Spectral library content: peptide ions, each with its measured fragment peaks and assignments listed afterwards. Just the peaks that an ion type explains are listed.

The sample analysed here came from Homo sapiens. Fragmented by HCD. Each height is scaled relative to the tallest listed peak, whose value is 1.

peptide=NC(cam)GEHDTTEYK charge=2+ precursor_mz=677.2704
110.072/0.13 <imm H>
129.102/0.53 <y1-H2O>
130.086/0.47 <y1-NH3>
136.076/0.48 <imm Y>
147.113/1.00 <y1>
275.081/0.62 <b2>
292.163/0.10 <y2-H2O>
310.176/1.00 <y2>
332.101/0.09 <b3>
447.201/0.12 <y7++>
540.234/0.33 <y9++>
620.250/0.43 <y10++>
641.313/0.12 <y5>
668.269/0.11 <precursor-H2O++>
668.759/0.54 <precursor-NH3++>
713.237/0.11 <b6>
756.337/0.14 <y6>
893.394/0.43 <y7>
1027.340/0.15 <b9-NH3>
1044.360/0.35 <b9>
1079.454/0.41 <y9>
1207.438/0.09 <b10>
Reliability: 99%

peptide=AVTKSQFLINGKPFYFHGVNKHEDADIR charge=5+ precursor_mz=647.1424
110.072/0.07 <imm H>
120.081/0.11 <imm F>
143.119/0.17 <a2>
171.114/0.07 <b2>
175.120/0.11 <y1>
186.124/0.07 <GK internal>
212.141/0.03 <TK-H2O internal>
216.099/0.07 <SQ internal>
217.135/0.05 <PF-CO internal>
230.151/0.08 <TK internal>
245.130/0.07 <PF internal>
261.161/0.02 <FL internal>
271.178/0.04 <y2-NH3>
288.204/1.00 <y2>
363.170/0.06 <SQF internal>
408.195/0.06 <PFY internal>
428.208/0.03 <y7++>
474.272/0.07 <y4>
476.251/0.02 <SQFL internal>
589.296/0.06 <y5>
615.348/0.05 <b6>
627.322/0.04 <y11++>
648.989/0.03 <y16+++>
695.854/0.03 <y12++>
718.337/0.07 <y6>
744.412/0.03 <b7-H2O>
762.418/0.13 <b7>
855.404/0.12 <y7>
875.504/0.07 <b8>
972.977/0.14 <y16++>
1097.526/0.03 <y9>
1253.630/0.05 <y11>
1390.712/0.03 <y12>
Reliability: 99%

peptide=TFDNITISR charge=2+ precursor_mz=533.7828
120.082/0.19 <imm F>
175.120/0.07 <y1>
187.145/0.01 <IT-CO internal>
215.140/0.01 <IT internal>
221.129/1.00 <a2>
228.136/0.01 <NI internal>
230.078/0.04 <DN internal>
235.108/0.02 <FD-CO internal>
245.126/0.02 <y2-NH3>
249.124/0.16 <b2>
262.152/0.07 <y2>
263.104/0.05 <FD internal>
343.161/0.01 <DNI internal>
346.138/0.02 <b3-H2O>
364.151/0.06 <b3>
375.236/0.09 <y3>
377.147/0.02 <FDN internal>
461.168/0.02 <b4-NH3>
476.284/0.51 <y4>
478.195/0.05 <b4>
490.232/0.01 <FDNI internal>
589.369/0.15 <y5>
591.275/0.02 <b5>
686.391/0.04 <y6-NH3>
703.412/0.35 <y6>
800.431/0.04 <y7-H2O>
801.415/0.09 <y7-NH3>
818.439/0.94 <y7>
965.513/0.06 <y8>
Reliability: 99%

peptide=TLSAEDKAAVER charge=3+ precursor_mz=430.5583
102.055/0.09 <imm E>
175.118/0.11 <y1>
187.143/1.00 <a2>
197.128/0.05 <b2-H2O>
215.139/0.18 <b2>
394.716/0.07 <y7++>
403.229/0.08 <y3>
450.230/0.08 <y8-H2O++>
459.235/0.06 <y8++>
494.754/0.09 <y9++>
529.264/0.05 <y10-H2O++>
538.271/0.65 <y10++>
545.302/0.31 <y5>
594.811/0.06 <y11++>
673.402/0.10 <y6>
788.424/0.15 <y7>
917.470/0.09 <y8>
Reliability: 90%